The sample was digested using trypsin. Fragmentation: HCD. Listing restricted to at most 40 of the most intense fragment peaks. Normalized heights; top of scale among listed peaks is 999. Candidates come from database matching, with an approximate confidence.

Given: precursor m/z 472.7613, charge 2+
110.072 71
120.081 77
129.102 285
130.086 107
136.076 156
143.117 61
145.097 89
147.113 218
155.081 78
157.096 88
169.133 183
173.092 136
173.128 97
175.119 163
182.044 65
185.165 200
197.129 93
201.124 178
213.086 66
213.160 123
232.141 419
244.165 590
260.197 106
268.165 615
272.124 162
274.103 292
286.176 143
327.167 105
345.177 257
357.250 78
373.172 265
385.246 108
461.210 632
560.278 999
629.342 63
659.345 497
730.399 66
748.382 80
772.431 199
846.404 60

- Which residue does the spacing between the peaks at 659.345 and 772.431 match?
  With a residue mass of 113.084, leucine or isoleucine (L/I) matches the gap of 113.086.

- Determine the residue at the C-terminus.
  R, that is, arginine.

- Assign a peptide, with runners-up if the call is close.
  ATLVVGGDGR [0.99]

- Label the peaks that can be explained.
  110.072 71 none
120.081 77 none
129.102 285 int(VG-CO)
130.086 107 none
136.076 156 none
143.117 61 none
145.097 89 a2
147.113 218 none
155.081 78 b2-H2O
157.096 88 int(VG)
169.133 183 none
173.092 136 b2
173.128 97 none
175.119 163 y1
182.044 65 none
185.165 200 int(LV-CO)
197.129 93 none
201.124 178 none
213.086 66 none
213.160 123 int(LV)
232.141 419 y2
244.165 590 none
260.197 106 none
268.165 615 b3-H2O
272.124 162 none
274.103 292 none
286.176 143 b3
327.167 105 none
345.177 257 none
357.250 78 a4
373.172 265 none
385.246 108 b4
461.210 632 y5
560.278 999 y6
629.342 63 none
659.345 497 y7
730.399 66 none
748.382 80 none
772.431 199 y8
846.404 60 none

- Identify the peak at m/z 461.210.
  At m/z 461.210: y5, corresponding to the last 5 residues (GGDGR), charge 1+.

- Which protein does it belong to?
  Phosphoglucomutase-1 (PGM1, P36871, Homo sapiens), residues 55 to 64.

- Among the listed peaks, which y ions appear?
  y1, y2, y5, y6, y7 and y8.